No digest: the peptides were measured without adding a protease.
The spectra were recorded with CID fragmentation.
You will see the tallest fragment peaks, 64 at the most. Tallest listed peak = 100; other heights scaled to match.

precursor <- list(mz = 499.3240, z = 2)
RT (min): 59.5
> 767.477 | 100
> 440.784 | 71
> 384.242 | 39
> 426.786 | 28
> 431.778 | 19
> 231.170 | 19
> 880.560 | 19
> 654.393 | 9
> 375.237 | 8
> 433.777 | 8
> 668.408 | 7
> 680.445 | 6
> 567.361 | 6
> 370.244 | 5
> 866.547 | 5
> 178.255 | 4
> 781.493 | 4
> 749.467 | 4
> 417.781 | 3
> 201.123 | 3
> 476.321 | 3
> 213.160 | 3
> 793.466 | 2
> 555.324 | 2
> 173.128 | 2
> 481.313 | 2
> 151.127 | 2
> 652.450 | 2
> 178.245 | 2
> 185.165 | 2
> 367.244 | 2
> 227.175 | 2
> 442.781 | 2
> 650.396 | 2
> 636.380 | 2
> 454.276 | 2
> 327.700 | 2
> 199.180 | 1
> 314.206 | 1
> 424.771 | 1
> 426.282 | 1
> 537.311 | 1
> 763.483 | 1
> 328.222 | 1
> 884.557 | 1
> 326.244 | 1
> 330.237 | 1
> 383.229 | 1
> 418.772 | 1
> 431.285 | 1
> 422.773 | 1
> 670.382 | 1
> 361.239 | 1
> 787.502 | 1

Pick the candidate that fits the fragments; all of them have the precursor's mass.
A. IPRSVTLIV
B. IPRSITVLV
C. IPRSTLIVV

IPRSITVLV, candidate B.

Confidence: 0.99
Peaks accounted for: 173.13 is internal-SI-CO | 201.12 is internal-SI | 213.16 is y2-H2O | 231.17 is y2 | 314.21 is internal-ITV | 330.24 is y3 | 367.24 is b3 | 375.24 is b7-H2O²⁺ | 384.24 is b7²⁺ | 426.28 is a4 | 431.29 is y4 | 431.78 is b8-H2O²⁺ | 433.78 is y8-H2O²⁺ | 440.78 is b8²⁺ | 442.78 is y8²⁺ | 454.28 is b4 | 555.32 is internal-PRSIT | 567.36 is b5 | 650.40 is b6-H2O | 654.39 is internal-PRSITV | 668.41 is b6 | 749.47 is b7-H2O | 767.48 is b7 | 787.50 is y7 | 866.55 is y8-H2O | 880.56 is b8 | 884.56 is y8